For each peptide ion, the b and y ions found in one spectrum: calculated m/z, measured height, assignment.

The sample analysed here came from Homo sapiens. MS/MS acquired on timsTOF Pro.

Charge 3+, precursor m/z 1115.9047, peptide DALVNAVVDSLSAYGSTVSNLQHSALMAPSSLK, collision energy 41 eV
300.155	571	b3
513.267	190	b5
531.314	999	y5
584.304	761	b6
1125.065	752	y22++
1382.746	599	y13

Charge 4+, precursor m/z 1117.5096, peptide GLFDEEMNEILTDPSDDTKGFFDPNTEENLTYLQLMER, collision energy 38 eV
304.162	670	y2
318.181	411	b3
435.202	846	y3
476.750	576	y7++
527.273	611	y8++
548.286	688	y4
583.816	758	y9++
640.837	529	y10++
676.345	282	y5
691.293	323	b6
705.358	423	y11++
789.429	999	y6
822.334	270	b7
936.377	270	b8
952.492	664	y7
1053.540	217	y8
1065.419	447	b9
1104.486	705	b20++
1178.503	517	b10
1251.554	629	b22++
1291.588	359	b11
1309.068	594	b23++
1529.661	394	b27++

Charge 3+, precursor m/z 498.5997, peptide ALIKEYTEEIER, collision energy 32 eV
304.162	613	y2
546.288	751	y4
555.350	262	b5
675.331	999	y5
718.413	394	b6
776.378	481	y6
819.461	343	b7
939.442	438	y7
1068.484	314	y8

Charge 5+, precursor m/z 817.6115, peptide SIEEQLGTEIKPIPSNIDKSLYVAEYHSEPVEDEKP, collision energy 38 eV
244.166	931	y2
373.208	777	y3
488.235	666	y4
665.302	734	y11++
729.823	999	y12++
813.399	435	y7
1029.474	461	y9
1060.513	512	y18++
1528.285	410	b27++

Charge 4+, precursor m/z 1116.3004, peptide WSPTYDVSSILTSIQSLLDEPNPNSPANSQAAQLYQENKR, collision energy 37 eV
635.282	639	b5
750.309	360	b6
837.421	410	y6
849.378	672	b7
1008.498	909	y18++
1065.520	672	y19++
1114.046	835	y20++
1136.526	360	b10
1178.568	737	y21++
1220.638	631	y10
1236.081	999	y22++
1249.610	500	b11
1392.681	712	y25++
1437.690	540	b13

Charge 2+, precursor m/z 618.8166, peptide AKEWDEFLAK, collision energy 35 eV
331.234	563	y3
478.302	640	y4
722.372	999	y6
759.331	935	b6
906.399	474	b7
908.451	756	y7
1037.494	819	y8

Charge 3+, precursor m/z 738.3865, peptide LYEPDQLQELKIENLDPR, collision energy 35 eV
272.172	666	y2
277.155	466	b2
406.197	450	b3
500.283	899	y4
614.326	549	y5
677.870	741	y11++
734.412	641	y12++
743.368	882	y6
856.452	774	y7
859.420	524	b7
904.481	758	y15++
969.002	733	y16++
971.494	758	b16++
984.547	266	y8
987.478	999	b8

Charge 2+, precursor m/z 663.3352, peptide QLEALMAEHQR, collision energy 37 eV
440.236	999	y3
555.314	354	b5
569.279	716	y4
640.316	645	y5
771.357	354	y6
884.441	433	y7
886.434	559	b8
955.478	338	y8
1084.520	480	y9